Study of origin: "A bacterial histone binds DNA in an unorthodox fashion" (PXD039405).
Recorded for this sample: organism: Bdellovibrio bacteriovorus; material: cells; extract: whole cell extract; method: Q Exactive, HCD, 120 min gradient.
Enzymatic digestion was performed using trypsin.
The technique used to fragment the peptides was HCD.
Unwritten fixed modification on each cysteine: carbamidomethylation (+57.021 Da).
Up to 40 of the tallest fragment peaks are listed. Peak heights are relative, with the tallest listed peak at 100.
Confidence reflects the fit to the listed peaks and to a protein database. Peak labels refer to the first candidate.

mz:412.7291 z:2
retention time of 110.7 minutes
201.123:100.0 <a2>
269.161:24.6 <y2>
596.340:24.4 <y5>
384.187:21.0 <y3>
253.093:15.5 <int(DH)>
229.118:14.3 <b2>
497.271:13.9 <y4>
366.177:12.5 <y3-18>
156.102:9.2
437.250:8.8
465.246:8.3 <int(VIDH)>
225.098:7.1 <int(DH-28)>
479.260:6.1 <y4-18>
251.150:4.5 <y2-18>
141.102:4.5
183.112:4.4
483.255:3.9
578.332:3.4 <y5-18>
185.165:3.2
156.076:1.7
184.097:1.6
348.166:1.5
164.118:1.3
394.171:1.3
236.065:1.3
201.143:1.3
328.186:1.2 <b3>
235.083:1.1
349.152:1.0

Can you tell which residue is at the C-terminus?
Leucine or isoleucine [L/I].

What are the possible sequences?
DIVIDHL
Confidence in the match: 99%

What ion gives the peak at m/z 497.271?
m/z 497.271 is y4: the last 4 residues (IDHL), charge 1+.

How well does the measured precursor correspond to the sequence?
From the calculated m/z, 412.7293, an error of -0.4 ppm follows.